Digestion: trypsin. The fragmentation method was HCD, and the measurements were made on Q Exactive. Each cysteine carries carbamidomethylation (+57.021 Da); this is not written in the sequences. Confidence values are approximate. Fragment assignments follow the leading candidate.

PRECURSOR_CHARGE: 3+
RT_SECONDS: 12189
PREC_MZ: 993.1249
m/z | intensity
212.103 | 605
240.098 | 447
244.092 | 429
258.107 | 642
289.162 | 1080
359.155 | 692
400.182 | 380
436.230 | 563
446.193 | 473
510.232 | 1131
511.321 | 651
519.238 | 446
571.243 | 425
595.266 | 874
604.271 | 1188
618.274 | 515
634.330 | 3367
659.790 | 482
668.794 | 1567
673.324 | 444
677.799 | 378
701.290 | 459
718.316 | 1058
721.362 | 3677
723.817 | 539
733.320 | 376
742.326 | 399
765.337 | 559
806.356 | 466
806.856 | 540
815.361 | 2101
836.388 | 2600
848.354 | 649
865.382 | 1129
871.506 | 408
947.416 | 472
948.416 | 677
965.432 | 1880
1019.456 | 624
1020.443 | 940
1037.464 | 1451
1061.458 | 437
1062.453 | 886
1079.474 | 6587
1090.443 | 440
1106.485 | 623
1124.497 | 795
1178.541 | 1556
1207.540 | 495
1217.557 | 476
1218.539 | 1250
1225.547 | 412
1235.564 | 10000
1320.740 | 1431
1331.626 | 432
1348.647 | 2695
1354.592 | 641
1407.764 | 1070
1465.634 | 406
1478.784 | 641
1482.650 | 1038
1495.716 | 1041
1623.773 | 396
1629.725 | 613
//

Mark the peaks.
y2 +NR at 289.16, y3 +F at 436.23, y5 +PT at 634.33, y6 +S at 721.36, y7 +D at 836.39, y8 +E at 965.43, y9 +N at 1079.47, y10 +V at 1178.54, y11 +G at 1235.56, y12 +I at 1348.65, y13 +F at 1495.72, y14 +Q at 1623.77, b2 +NP at 212.10, b4 +TS at 400.18, b6 +GN at 571.24, b7 +F at 718.32, b8 +F at 865.38, b10 +TA at 1037.46, b11 +S at 1124.50, b12 +T at 1225.55, b13 +E at 1354.59, b14 +Q at 1482.65, b15 +F at 1629.73, y8-H2O at 947.42, y9-H2O at 1061.46, y9-NH3 at 1062.45, y11-H2O at 1217.56, y11-NH3 at 1218.54, y12-NH3 at 1331.63, b7-NH3 at 701.29, b8-NH3 at 848.35, b9-H2O at 948.42, b10-H2O at 1019.46, b10-NH3 at 1020.44, b11-H2O at 1106.49, b12-H2O at 1207.54, b14-NH3 at 1465.63, internal EQ-H2O at 240.10, internal NE at 244.09, internal EQ at 258.11, internal TEQ at 359.16, internal NFFT at 510.23, internal PTSGNF at 604.27

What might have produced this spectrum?
1. NPTSGNFFTASTEQFIGVNEDSPTFNR	95%

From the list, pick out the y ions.
y2, y3, y5, y6, y7, y8, y9, y10, y11, y12, y13 and y14.

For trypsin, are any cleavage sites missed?
No site was missed.

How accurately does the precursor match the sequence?
Taking 993.1248 as the calculated m/z, the error equals +0.1 ppm.